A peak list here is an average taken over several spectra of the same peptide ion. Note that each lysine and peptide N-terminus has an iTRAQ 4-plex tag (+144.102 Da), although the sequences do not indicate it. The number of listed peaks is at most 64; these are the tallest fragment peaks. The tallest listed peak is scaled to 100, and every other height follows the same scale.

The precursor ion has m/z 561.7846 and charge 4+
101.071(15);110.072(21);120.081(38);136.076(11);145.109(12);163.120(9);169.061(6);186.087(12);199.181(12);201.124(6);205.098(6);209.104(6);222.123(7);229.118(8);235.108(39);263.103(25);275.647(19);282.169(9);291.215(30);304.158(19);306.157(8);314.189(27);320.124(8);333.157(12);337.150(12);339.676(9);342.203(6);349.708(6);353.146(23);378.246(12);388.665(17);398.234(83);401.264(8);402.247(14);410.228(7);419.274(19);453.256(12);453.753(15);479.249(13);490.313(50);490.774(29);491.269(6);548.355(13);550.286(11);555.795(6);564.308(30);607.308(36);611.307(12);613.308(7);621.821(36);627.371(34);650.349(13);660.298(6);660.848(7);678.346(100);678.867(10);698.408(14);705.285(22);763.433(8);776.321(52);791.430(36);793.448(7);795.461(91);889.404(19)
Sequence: HAGS(+79.97)AGALLDFGQPAHAQK [almost certain]
PTMs: phosphorylation on S4
Monoisotopic mass: 2243.1092 Da
Taxon: Mus musculus
Annotated peaks:
- Imm-Q, 101.07
- Imm-H, 110.07
- Imm-F, 120.08
- tag ion, 145.11
- int. GQ, 186.09
- int. LD-CO, 201.12
- int. FG, 205.10
- int. AH, 209.10
- int. LD, 229.12
- int. DF-CO, 235.11
- int. DF, 263.10
- b5-H3PO4++, 275.65
- b1, 282.17
- y1, 291.22
- b6-H3PO4++, 304.16
- int. PAH, 306.16
- y4++, 314.19
- int. DFG, 320.12
- int. FGQ, 333.16
- b7-H3PO4++, 339.68
- int. LLD, 342.20
- y5++, 349.71
- b6++, 353.15
- b7++, 388.67
- y6++, 398.23
- y2-H2O, 401.26
- y2-NH3, 402.25
- b3, 410.23
- y2, 419.27
- y7-NH3++, 453.75
- b4-H3PO4, 479.25
- y3, 490.31
- y8++, 490.77
- y8++ isotope, 491.27
- b5-H3PO4, 550.29
- y9-NH3++, 555.80
- y9++, 564.31
- b6-H3PO4, 607.31
- y10-NH3++, 613.31
- y10++, 621.82
- y4, 627.37
- y5, 698.41
- b6, 705.29
- b7, 776.32
- b8-H3PO4, 791.43
- y6, 795.46
- b8, 889.40

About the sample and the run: Sample from Mus musculus. The spectra were recorded with HCD fragmentation.